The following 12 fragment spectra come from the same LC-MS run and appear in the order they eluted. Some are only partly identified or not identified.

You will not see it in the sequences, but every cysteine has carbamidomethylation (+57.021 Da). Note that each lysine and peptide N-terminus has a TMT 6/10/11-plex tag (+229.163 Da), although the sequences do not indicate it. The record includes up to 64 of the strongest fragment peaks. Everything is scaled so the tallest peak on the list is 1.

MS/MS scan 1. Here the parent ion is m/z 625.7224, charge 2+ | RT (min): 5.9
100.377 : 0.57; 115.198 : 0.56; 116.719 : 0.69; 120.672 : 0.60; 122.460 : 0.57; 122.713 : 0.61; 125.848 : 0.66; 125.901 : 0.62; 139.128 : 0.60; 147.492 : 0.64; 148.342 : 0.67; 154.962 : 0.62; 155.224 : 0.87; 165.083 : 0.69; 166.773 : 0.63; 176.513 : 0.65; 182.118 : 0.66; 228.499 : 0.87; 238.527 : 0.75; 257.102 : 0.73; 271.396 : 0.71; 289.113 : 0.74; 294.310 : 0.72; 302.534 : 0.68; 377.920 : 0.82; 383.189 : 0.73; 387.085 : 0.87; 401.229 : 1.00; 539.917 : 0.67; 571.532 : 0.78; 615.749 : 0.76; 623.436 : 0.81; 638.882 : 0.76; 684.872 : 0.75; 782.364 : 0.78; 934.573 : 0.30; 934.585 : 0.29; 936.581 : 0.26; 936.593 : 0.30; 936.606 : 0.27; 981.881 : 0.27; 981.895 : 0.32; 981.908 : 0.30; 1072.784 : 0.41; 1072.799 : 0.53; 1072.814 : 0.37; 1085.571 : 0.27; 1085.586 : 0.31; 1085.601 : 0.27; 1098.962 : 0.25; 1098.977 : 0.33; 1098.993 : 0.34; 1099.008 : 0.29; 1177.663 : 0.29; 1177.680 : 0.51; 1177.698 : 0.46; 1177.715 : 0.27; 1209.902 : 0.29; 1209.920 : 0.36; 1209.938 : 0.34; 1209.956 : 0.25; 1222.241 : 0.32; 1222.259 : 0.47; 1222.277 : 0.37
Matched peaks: -
Best match: no peptide assigned

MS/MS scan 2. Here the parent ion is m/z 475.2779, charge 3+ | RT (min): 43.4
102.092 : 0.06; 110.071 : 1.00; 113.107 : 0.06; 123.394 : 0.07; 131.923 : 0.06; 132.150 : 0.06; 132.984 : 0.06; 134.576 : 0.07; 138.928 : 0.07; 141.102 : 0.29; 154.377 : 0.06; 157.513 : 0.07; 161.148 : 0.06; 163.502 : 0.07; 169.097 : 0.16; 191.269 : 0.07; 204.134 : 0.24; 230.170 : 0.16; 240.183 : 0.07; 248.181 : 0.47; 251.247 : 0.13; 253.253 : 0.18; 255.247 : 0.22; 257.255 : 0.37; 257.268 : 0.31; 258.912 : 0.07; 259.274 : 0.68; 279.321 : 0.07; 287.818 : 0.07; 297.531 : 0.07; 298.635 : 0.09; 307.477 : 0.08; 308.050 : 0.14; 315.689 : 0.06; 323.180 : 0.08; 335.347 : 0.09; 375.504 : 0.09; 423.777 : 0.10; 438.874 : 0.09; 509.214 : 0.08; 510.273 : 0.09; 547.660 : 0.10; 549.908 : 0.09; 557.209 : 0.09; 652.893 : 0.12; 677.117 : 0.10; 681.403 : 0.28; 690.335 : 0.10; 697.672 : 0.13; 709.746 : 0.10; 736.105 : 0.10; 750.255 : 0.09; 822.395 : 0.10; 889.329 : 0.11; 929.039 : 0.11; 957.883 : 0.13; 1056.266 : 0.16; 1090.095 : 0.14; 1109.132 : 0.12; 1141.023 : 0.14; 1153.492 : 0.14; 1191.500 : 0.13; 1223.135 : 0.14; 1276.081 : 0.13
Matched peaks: 690.335 y6, 652.893 b7^2+, 230.170 intact tag
Best match: FKRADEVT (30%)

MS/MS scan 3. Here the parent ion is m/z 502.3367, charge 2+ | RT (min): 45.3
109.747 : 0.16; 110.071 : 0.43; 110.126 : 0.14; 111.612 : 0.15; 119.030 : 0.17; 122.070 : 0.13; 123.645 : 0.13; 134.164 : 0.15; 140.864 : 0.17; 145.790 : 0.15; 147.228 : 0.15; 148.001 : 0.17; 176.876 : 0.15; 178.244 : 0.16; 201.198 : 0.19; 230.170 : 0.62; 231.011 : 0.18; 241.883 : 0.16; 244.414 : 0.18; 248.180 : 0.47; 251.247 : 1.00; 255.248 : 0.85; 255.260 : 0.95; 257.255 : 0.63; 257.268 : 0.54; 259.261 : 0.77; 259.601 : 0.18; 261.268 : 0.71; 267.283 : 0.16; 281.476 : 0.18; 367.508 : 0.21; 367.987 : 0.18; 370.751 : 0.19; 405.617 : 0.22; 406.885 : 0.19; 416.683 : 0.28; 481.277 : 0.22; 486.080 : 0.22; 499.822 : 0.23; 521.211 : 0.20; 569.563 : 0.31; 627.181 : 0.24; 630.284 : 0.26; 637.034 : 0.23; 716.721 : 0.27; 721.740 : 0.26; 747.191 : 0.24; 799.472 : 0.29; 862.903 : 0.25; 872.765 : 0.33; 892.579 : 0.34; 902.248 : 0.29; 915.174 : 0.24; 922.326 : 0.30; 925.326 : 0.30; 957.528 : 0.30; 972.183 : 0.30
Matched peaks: -
Best match: not identified

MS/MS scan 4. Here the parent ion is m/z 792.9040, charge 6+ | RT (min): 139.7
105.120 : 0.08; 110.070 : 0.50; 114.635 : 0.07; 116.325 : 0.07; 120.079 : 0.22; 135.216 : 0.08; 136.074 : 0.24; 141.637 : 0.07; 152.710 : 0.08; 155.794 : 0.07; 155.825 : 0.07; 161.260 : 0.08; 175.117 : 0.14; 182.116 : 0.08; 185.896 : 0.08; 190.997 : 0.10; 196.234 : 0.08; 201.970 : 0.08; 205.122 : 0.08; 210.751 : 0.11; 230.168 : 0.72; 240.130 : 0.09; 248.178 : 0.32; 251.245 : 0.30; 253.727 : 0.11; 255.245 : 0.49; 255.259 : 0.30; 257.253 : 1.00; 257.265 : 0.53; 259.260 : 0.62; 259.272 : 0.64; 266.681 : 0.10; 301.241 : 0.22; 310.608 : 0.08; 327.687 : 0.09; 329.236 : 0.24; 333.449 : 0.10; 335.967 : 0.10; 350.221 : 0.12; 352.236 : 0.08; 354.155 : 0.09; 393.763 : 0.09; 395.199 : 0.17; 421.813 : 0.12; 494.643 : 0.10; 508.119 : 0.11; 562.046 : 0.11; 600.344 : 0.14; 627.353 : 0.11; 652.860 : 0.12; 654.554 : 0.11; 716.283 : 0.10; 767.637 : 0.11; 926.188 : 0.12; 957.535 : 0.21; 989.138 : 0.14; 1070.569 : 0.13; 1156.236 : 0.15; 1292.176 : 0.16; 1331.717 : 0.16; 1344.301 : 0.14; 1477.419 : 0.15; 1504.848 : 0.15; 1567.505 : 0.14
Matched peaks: -
Best match: none found

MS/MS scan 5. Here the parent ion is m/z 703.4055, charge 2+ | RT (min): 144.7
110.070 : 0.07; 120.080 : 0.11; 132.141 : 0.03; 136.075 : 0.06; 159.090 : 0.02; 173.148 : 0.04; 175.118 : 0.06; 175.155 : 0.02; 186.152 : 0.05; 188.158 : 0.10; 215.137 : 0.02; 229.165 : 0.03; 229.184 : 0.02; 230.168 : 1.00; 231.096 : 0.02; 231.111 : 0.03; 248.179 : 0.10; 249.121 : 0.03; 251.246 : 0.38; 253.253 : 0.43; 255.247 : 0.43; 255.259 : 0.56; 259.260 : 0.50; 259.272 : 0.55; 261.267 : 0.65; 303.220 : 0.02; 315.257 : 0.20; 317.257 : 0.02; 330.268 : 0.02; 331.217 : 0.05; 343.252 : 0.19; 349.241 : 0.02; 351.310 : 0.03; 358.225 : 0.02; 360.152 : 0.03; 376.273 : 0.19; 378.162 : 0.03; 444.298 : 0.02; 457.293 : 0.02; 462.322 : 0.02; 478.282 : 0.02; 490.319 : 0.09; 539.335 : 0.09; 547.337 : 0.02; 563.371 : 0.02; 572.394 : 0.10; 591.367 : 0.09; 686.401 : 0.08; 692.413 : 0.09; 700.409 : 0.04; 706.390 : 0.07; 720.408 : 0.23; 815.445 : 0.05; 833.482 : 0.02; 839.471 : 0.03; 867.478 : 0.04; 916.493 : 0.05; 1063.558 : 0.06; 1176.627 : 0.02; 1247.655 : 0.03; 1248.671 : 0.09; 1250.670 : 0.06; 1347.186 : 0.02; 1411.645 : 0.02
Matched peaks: 376.273 y1 +K, 539.335 y2 +Y, 686.401 y3 +F, 815.445 y4 +E, 916.493 y5 +T, 1063.558 y6 +F, 343.252 b1 +I, 490.319 b2 +F, 591.367 b3 +T, 720.408 b4 +E, 867.478 b5 +F, 315.257 a1, 462.322 a2, 563.371 a3, 692.413 a4, 360.152 internal FTE-H2O, 378.162 internal FTE, 120.080 immonium F, 136.075 immonium Y, 230.168 intact tag
Best match: IFTEFYK (85%)
Modified residues: only the fixed ones; Theoretical neutral mass: 1404.8059 Da

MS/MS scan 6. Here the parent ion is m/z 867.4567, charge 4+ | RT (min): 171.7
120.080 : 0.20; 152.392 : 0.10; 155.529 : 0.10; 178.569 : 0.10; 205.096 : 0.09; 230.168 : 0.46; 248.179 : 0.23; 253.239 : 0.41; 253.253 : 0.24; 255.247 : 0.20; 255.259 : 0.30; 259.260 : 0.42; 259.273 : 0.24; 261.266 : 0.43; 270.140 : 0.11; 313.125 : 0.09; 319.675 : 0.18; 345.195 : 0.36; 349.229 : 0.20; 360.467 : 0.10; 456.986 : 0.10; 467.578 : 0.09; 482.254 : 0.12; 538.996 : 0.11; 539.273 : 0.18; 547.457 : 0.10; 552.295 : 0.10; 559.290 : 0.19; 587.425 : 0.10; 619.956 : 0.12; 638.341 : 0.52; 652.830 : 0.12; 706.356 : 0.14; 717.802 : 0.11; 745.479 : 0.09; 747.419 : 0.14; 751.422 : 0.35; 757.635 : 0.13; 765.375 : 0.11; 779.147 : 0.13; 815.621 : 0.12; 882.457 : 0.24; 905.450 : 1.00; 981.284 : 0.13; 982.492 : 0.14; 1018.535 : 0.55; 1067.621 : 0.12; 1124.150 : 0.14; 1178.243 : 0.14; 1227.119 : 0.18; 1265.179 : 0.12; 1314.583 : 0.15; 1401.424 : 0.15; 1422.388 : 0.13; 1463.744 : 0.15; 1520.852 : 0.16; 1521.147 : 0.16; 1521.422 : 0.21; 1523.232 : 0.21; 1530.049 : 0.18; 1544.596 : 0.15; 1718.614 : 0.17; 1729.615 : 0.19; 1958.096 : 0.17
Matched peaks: -
Best match: unassigned

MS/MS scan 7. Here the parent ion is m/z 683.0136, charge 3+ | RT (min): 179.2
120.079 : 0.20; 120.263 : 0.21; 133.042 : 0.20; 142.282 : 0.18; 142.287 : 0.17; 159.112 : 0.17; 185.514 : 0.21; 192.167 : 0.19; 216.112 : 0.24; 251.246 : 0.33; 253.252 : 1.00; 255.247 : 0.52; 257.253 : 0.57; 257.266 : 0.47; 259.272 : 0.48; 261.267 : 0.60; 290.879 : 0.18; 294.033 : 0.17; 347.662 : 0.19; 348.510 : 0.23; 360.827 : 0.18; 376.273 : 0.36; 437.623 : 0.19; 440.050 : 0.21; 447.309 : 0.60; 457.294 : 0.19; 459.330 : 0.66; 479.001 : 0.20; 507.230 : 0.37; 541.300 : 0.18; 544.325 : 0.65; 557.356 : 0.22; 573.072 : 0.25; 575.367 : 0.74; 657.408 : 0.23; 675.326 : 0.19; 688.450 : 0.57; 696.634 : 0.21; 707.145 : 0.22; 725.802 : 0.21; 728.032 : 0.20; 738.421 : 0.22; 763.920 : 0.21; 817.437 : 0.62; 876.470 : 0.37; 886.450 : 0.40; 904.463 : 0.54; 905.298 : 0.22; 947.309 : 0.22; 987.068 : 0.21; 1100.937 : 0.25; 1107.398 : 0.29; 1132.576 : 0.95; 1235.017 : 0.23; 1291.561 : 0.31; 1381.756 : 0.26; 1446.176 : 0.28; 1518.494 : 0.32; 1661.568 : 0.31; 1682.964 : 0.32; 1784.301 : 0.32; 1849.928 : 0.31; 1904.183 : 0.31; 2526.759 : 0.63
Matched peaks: -
Best match: no confident match

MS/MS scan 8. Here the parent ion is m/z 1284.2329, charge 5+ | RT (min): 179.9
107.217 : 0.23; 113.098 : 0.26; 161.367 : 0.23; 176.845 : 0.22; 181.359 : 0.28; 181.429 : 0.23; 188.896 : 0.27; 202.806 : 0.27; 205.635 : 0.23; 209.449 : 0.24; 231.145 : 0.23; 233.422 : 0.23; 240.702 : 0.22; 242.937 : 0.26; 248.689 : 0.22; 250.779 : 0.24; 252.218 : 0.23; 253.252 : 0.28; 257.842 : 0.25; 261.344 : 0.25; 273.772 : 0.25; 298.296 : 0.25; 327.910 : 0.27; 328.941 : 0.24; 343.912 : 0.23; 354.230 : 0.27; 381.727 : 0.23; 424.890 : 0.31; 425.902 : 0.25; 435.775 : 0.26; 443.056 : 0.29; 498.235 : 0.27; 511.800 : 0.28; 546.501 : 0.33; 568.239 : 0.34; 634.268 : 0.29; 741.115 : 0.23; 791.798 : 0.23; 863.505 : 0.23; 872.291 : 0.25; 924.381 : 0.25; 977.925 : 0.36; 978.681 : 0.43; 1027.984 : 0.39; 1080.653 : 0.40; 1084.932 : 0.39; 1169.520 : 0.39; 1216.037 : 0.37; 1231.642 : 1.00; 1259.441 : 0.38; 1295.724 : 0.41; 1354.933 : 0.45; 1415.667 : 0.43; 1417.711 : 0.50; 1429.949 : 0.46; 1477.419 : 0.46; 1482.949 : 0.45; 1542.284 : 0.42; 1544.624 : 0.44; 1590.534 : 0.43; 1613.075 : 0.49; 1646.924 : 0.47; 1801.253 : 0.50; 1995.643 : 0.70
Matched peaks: -
Best match: no confident match

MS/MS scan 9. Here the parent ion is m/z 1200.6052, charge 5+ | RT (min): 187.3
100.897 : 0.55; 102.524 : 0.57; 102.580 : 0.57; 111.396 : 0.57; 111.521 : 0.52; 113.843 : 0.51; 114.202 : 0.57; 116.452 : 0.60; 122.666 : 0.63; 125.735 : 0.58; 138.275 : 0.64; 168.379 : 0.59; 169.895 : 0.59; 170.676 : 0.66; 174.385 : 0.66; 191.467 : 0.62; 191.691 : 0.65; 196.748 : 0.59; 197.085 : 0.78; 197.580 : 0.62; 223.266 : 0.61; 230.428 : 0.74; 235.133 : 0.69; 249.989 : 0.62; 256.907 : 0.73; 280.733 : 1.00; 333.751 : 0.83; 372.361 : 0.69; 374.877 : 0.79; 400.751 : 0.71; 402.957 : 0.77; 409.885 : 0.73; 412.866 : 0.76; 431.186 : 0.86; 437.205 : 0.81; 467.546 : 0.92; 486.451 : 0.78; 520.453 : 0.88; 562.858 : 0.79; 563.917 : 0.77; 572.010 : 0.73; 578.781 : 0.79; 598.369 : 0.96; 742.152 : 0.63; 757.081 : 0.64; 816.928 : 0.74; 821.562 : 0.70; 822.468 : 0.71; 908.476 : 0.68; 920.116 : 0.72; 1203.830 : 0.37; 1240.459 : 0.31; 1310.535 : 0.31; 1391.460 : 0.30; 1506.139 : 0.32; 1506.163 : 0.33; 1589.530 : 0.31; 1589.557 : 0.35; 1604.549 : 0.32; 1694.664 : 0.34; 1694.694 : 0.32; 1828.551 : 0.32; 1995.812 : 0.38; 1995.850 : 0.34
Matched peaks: -
Best match: no confident match

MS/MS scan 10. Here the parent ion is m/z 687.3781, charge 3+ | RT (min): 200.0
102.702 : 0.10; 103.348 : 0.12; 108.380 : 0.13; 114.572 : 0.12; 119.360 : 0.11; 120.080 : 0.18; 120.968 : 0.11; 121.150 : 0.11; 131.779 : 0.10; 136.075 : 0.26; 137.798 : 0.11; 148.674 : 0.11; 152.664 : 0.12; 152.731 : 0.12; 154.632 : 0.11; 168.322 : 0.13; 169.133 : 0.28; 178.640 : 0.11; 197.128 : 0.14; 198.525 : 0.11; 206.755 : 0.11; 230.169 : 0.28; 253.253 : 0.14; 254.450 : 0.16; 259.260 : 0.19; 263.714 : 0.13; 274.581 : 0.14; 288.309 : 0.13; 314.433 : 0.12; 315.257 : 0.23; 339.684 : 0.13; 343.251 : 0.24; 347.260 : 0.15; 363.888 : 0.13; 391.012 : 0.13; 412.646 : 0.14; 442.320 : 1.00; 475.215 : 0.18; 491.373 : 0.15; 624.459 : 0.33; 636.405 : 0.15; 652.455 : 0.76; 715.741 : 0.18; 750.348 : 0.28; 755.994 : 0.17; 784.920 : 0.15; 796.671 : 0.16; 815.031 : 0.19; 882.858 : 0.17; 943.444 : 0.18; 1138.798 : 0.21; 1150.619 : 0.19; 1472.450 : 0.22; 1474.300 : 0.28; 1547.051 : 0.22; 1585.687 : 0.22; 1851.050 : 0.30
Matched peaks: 750.348 y6, 343.251 b1 +L, 442.320 b2 +V, 652.455 b4 +PI, 315.257 a1, 120.080 immonium F, 136.075 immonium Y, 230.169 intact tag
Best match: LVPIPVYDALNAFENR (40%)

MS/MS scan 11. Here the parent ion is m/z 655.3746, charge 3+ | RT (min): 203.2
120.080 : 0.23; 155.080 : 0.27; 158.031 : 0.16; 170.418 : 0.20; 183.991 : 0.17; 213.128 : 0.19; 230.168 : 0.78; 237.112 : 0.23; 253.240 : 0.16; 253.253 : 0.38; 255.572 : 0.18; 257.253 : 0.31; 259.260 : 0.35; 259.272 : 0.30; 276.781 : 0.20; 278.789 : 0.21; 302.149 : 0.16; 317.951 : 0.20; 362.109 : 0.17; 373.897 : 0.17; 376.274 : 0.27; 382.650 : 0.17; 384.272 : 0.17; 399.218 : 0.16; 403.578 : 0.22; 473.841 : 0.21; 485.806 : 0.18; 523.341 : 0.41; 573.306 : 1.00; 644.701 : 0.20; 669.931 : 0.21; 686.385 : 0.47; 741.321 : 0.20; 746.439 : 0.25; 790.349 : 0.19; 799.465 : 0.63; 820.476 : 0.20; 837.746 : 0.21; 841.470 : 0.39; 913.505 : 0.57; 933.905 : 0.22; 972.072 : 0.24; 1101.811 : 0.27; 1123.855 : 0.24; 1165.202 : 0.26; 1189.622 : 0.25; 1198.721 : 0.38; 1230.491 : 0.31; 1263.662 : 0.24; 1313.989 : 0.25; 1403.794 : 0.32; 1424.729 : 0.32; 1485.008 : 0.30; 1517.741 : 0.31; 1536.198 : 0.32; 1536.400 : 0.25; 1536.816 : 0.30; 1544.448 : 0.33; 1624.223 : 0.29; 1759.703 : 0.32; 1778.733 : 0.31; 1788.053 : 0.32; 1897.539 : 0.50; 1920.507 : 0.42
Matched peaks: 376.274 y1 +K, 523.341 y2 +F, 841.470 y5 +GFN, 573.306 b3 +LDD, 686.385 b4 +L, 799.465 b5 +L, 913.505 b6 +N, 1424.729 b11-NH3, 302.149 internal PGF, 120.080 immonium F, 230.168 intact tag
Best match: LDDLLNIPGFNFK (90%)
Modified residues: only the fixed ones; Theoretical neutral mass: 1963.1184 Da

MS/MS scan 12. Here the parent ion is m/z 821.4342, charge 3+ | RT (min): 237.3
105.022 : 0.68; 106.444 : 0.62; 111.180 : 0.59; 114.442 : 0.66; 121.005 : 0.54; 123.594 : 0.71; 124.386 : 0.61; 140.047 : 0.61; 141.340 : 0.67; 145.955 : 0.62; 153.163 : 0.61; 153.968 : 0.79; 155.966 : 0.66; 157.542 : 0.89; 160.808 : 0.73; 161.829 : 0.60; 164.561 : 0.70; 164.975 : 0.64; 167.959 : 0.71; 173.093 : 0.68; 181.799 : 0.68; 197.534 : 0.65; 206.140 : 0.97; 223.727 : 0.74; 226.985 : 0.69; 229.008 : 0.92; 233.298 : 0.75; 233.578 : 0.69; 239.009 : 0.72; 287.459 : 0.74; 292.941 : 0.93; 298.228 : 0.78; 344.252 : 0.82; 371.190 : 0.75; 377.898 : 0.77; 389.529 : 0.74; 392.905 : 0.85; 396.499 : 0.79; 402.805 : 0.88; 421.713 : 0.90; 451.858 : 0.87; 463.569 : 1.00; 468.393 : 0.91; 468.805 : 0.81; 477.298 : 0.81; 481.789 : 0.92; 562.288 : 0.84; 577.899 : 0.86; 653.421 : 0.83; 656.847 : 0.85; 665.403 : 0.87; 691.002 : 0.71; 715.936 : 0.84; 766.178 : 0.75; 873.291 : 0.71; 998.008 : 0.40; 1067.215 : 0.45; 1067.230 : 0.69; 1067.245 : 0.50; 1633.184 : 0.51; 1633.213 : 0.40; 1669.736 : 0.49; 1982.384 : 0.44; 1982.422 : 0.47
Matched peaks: -
Best match: unidentified

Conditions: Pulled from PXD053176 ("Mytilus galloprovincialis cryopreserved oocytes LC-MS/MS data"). Source organism: Mytilus galloprovincialis. Protease: trypsin. These spectra were measured on LTQ Orbitrap Elite.